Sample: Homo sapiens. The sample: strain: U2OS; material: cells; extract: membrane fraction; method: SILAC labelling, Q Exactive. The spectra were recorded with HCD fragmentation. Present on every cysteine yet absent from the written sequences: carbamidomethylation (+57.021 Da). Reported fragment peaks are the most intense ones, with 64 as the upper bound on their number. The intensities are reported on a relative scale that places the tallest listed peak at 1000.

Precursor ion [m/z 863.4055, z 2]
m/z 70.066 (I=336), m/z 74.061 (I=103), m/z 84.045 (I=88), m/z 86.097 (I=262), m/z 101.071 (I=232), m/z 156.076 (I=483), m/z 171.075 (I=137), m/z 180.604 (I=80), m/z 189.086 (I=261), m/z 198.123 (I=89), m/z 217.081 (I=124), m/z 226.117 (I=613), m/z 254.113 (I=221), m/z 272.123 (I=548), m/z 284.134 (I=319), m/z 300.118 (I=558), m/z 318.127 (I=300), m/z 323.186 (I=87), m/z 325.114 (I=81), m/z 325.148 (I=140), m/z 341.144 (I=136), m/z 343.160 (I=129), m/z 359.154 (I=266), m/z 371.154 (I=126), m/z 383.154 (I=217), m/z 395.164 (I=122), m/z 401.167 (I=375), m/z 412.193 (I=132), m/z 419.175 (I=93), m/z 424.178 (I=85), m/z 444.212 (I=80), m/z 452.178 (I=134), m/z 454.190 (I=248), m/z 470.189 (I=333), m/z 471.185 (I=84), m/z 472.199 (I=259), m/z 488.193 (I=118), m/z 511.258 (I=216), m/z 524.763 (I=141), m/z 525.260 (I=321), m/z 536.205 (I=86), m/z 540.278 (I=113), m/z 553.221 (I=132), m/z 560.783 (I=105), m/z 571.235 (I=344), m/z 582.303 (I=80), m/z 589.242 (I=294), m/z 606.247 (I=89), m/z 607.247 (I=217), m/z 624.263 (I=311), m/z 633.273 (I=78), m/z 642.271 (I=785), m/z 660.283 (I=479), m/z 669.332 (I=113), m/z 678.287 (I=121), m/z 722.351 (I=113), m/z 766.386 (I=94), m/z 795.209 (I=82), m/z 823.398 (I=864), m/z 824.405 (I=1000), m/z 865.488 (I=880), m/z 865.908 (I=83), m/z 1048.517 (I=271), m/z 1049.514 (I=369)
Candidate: STTSETAPQPGSAVQGAH, 99%
Modifications: none | Calculated monoisotopic mass: 1724.7966 Da | Error: -0.1 ppm | Share of listed intensity explained: 44% | Bonds covered: 10 of 17 | Source protein: Cyclic AMP-dependent transcription factor ATF-1 (ATF1, P18846) | Protein positions: 7-24 | Species: Homo sapiens | Neutral mass: 1724.796 Da
Fragment ions: y(1) +H = 156.076, y(3) +GA = 284.134, y(4) +Q = 412.193, y(5) +V = 511.258, y(6) +A = 582.303, y(7) +S = 669.332, y(9) +PG = 823.398, y(11) +PQ = 1048.517, y(11)^2 = 524.763, b(2) +ST = 189.086, b(6) = 607.247, b(7) +A = 678.287, y(4)-17 = 395.164, b(2)-18 = 171.075, b(3)-18 = 272.123, b(4)-18 = 359.154, b(5)-18 = 488.193, b(6)-18 = 589.242, b(7)-18 = 660.283, int(TSE-18) = 300.118, int(TSE) = 318.127, int(TTSE) = 419.175, int(PGSAVQ) = 540.278, immonium P = 70.066, immonium T = 74.061, immonium E-18 = 84.045, immonium Q = 101.071